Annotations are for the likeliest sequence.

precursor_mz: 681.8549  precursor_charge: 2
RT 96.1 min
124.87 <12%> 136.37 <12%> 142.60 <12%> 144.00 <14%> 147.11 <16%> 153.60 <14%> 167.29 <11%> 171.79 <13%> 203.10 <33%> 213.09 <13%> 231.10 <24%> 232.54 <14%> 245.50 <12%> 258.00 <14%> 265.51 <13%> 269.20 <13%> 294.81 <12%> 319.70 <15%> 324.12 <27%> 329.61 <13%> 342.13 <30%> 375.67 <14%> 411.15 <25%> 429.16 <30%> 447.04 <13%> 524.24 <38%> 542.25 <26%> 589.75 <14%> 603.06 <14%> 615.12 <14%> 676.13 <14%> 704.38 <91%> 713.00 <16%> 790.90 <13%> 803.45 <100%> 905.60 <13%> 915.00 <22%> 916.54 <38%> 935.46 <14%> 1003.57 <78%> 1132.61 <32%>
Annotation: 147.11 = y(1)+ +K, 704.38 = y(5)+, 803.45 = y(6)+ +V, 916.54 = y(7)+ +L, 1003.57 = y(8)+ +S, 1132.61 = y(9)+ +E, 231.10 = b(2)+ +ET, 213.09 = b(2)-H2O+, 342.13 = b(3)-H2O+, 429.16 = b(4)-H2O+, 542.25 = b(5)-H2O+, 203.10 = a(2)+
Call: ETESLVSK(succ)ELK (65%); alternatively ETESLVSKELK(succ) (30%)
These differ only in where the modification sits.
Source protein: ATP synthase subunit d, mitochondrial (ATP7, P30902)
Position in protein: 106-116

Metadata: The sample was sourced from Saccharomyces cerevisiae. Sample conditions: material: mitochondria (mitoplasts); genotype: wild type; extract: anti-succinyllysine enrichment. Peptides were generated by digestion with trypsin. MS instrument: LTQ Orbitrap Elite | fragmentation: HCD.